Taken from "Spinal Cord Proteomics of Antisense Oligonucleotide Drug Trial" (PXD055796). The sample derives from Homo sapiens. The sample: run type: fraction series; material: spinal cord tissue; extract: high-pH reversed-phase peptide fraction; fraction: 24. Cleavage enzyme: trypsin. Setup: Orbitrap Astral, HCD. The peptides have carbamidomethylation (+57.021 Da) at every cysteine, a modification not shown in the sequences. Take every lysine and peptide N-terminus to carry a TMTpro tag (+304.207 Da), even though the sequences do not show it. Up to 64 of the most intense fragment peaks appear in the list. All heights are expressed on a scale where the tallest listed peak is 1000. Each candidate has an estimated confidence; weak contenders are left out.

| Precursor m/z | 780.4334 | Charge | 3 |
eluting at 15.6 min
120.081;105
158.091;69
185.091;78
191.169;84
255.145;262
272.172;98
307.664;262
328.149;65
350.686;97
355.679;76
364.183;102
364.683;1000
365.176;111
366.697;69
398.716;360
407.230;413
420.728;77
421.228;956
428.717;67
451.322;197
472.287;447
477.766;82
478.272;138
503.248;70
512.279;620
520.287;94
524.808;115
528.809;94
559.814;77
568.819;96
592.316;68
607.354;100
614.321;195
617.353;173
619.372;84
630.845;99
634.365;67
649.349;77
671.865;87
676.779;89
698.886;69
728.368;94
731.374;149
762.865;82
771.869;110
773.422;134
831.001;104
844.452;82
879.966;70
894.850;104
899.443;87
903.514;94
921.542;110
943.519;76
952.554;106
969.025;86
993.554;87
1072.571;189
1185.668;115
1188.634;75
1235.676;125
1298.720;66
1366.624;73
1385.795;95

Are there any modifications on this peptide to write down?
Modifications to report: none.

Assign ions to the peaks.
272.172: y(2), 472.287: y(4), 731.374: y(7), 844.452: y(8), 943.519: y(9), 1072.571: y(10), 1185.668: y(11), 1298.720: y(12), 614.321: b(3), 307.664: b(3)++, 728.368: b(4), 364.683: b(4)++, 421.228: b(5)++, 477.766: b(6)++, 634.365: b(9)++, 698.886: b(10)++, 158.091: y(1)-NH3, 255.145: y(2)-NH3, 355.679: b(4)-H2O++, 512.279: b(7)-H2O++, 568.819: b(8)-H2O++, 969.025: b(16)-H2O++

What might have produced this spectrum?
DGHNLISLLEVLSGDSLPR
Match probability: 0.99
Runners-up: none found

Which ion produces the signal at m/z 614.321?
The identity of the m/z 614.321 peak is b(3): the first 3 residues (DGH), charge 1+.

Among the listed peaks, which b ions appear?
b3, b4, b5, b6, b9 and b10.

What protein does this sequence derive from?
Plectin (PLEC, Q15149), residues 209 to 227.